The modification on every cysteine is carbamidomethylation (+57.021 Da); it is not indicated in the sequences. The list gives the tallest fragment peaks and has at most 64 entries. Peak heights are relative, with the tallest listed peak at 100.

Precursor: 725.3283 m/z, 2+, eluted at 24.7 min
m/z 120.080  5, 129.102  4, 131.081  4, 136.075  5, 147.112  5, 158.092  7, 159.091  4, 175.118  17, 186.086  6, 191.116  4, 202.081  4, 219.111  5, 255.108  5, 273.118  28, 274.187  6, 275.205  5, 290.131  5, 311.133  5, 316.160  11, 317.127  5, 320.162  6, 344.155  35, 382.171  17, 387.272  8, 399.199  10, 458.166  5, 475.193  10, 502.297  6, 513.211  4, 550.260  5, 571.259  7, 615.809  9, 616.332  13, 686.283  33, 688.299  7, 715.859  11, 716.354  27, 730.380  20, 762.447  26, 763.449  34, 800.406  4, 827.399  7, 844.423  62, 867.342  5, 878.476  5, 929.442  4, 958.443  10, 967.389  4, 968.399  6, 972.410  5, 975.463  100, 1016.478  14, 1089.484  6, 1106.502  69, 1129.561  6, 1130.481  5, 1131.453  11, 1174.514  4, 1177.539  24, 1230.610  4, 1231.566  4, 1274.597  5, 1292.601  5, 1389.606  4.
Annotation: 975.46 y8; 1106.50 y9; 844.42 y7; 344.16 b4; 273.12 b3; 1177.54 y10; 730.38 y6; 175.12 y1; 616.33 y5; 316.16 a4; 958.44 y8-NH3; 475.19 b5; 387.27 y3; 158.09 y1-NH3; 827.40 y7-NH3; 186.09 internal-NA; 1089.48 y9-NH3; 274.19 y2; 502.30 y4; 458.17 b5-NH3; 255.11 b3-H2O; 317.13 internal-NAM; 202.08 internal-SN; 131.08 a2
ID: ASNAMMNNNDLVR (confident, 99%)
Molecular formula: C56H96N20O21S2 | Mass error: -5.5 ppm | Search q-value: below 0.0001 | Taxon: Homo sapiens | Measured neutral mass: 1448.642 Da | Order taken from the database: A1-N3

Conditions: The sample is from Homo sapiens. Recorded for this sample: material: colon biopsy tissue; clinical group: severe ulcerative colitis; treatment: none (no infliximab history). Protease for the digest: trypsin. Mass spectrometer: Orbitrap Exploris 480. Fragmentation method: HCD.